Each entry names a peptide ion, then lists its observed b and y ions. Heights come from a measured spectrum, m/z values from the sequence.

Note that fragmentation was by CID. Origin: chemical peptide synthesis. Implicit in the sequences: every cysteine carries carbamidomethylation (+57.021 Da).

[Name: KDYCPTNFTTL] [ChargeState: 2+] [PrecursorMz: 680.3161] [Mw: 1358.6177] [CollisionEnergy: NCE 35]
# mass,Intensity,annotation
233.150,20,y2
244.129,2,b2
334.197,9,y3
383.165,1,b6++
407.193,7,b3
440.187,2,b7++
481.266,12,y4
513.721,2,b8++
564.245,18,b9++
567.223,100,b4
595.309,8,y5
614.769,63,b10++
664.276,6,b5
696.356,2,y6
765.324,13,b6
793.409,83,y7
879.367,23,b7
953.440,9,y8
1026.435,36,b8
1116.503,3,y9
1127.483,63,b9
1228.530,7,b10
1231.530,3,y10
END

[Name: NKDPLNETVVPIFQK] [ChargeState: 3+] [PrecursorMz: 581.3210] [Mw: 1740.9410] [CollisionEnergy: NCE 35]
# mass,Intensity,annotation
228.116,1,b4++
243.145,3,b2
268.166,1,y4++
275.171,1,y2
284.658,1,b5++
316.692,12,y5++
358.172,3,b3
366.226,15,y6++
406.201,6,b7++
422.240,5,y3
455.225,4,b4
456.725,19,b8++
466.284,6,y8++
506.259,50,b9++
555.793,100,b10++
568.309,12,b5
587.827,2,y10++
604.320,2,b11++
632.377,70,y5
660.862,6,b12++
682.352,3,b6
731.445,58,y6
734.396,8,b13++
798.425,8,b14++
811.394,7,b7
830.513,15,y7
912.442,4,b8
931.561,4,y8
1011.511,7,b9
1060.604,1,y9
1110.579,3,b10
END

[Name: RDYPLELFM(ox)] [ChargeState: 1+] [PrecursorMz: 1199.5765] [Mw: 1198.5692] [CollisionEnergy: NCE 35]
# mass,Intensity,annotation
426.206,1,y3
435.199,7,b3
532.251,1,b4
555.248,1,y4
645.336,10,b5
668.332,1,y5
765.385,4,y6
774.378,100,b6
887.462,13,b7
928.448,30,y7
1034.531,81,b8
1043.475,1,y8
END

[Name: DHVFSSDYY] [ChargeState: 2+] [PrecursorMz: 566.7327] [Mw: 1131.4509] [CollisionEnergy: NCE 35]
# mass,Intensity,annotation
182.081,24,y1
253.093,1,b2
293.635,1,b5++
345.145,11,y2
352.162,1,b3
394.664,1,b7++
460.171,2,y3
476.196,19,b8++
499.230,7,b4
509.219,1,y8++
547.203,3,y4
586.262,4,b5
634.235,4,y5
673.294,3,b6
781.304,1,y6
788.321,22,b7
880.372,1,y7
951.384,100,b8
END

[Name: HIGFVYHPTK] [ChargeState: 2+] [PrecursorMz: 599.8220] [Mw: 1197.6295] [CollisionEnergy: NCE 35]
# mass,Intensity,annotation
248.160,1,y2
251.150,27,b2
308.172,1,b3
323.171,1,y5++
345.213,15,y3
359.190,1,b6++
372.706,1,y6++
427.719,4,b7++
446.240,1,y7++
455.240,4,b4
474.751,1,y8++
476.245,1,b8++
482.272,3,y4
526.769,7,b9++
531.293,9,y9++
554.309,5,b5
645.336,6,y5
717.372,7,b6
744.404,8,y6
854.431,26,b7
891.472,6,y7
948.494,100,y8
951.484,1,b8
1052.531,1,b9
1061.578,13,y9
END

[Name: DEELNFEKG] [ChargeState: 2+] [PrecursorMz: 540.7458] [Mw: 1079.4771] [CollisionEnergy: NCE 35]
# mass,Intensity,annotation
204.134,18,y2
240.626,4,y4++
245.077,50,b2
333.177,14,y3
354.190,1,y6++
374.119,42,b3
418.711,2,y7++
480.245,34,y4
483.232,5,y8++
487.203,37,b4
503.230,19,b8++
594.288,67,y5
601.246,23,b5
707.372,62,y6
748.315,16,b6
836.415,100,y7
877.357,50,b7
965.457,1,y8
1005.452,1,b8
END

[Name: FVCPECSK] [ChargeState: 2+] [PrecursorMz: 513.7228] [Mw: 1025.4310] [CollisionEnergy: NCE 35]
# mass,Intensity,annotation
147.113,1,y1
234.145,1,y2
247.144,25,b2
262.113,1,y4++
310.639,1,y5++
390.654,75,y6++
394.175,2,y3
407.175,39,b3
440.189,4,y7++
523.218,2,y4
620.271,65,y5
633.270,2,b5
780.302,100,y6
793.301,1,b6
879.370,2,y7
880.333,2,b7
END

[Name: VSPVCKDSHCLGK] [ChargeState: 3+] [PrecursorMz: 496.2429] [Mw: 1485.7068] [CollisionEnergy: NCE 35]
# mass,Intensity,annotation
147.113,1,y1
159.113,5,y3++
187.108,10,b2
204.134,1,y2
239.128,1,y4++
284.160,1,b3
307.658,1,y5++
317.218,1,y3
336.181,1,b6++
351.174,19,y6++
383.229,1,b4
393.694,1,b7++
408.687,1,y7++
437.210,1,b8++
472.735,1,y8++
477.249,7,y4
505.740,1,b9++
543.260,1,b5
552.750,4,y9++
585.755,1,b10++
602.284,4,y10++
614.308,1,y5
642.297,6,b11++
650.810,100,y11++
670.808,2,b12++
694.326,16,y12++
701.340,1,y6
786.381,5,b7
816.367,1,y7
873.413,1,b8
944.462,1,y8
1010.472,1,b9
1104.492,1,y9
END

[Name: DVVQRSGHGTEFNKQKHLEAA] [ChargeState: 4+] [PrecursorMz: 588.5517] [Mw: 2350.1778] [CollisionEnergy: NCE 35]
# mass,Intensity,annotation
215.103,7,b2
223.462,1,y6+++
266.149,1,y7+++
290.135,1,y3
293.819,1,b8+++
299.669,1,b5++
314.171,2,b3
334.690,1,y6++
343.185,1,b6++
346.509,1,b10+++
371.696,1,b7++
389.523,1,b11+++
398.719,2,y7++
403.219,1,y4
438.546,1,b12+++
440.225,8,b8++
442.230,1,b4
462.767,2,y8++
468.736,2,b9++
472.581,1,y12+++
476.560,3,b13+++
491.588,1,y13+++
519.259,3,b14+++
519.260,3,b10++
537.274,11,y14+++
540.278,12,y5
556.281,18,y15+++
561.945,21,b15+++
593.322,1,y10++
598.331,3,b5
604.643,6,b16+++
637.326,7,y17+++
650.329,12,b17+++
657.315,8,b12++
657.844,8,y11++
668.373,7,y6
680.012,25,y18+++
685.363,3,b6
708.367,17,y12++
713.035,100,y19+++
714.337,16,b13++
736.878,16,y13++
742.384,6,b7
746.058,2,y20+++
754.717,13,b20+++
778.384,10,b14++
796.431,5,y7
805.408,2,y14++
842.414,2,b15++
877.434,1,y16++
879.443,2,b8
906.461,1,b16++
924.526,2,y8
936.465,1,b9
955.485,1,y17++
1019.514,1,y18++
1031.532,1,b18++
1037.512,1,b10
1038.569,1,y9
1118.583,1,y20++
1166.555,1,b11
1185.637,1,y10
1313.623,1,b12
1314.680,1,y11
1555.761,1,b14
END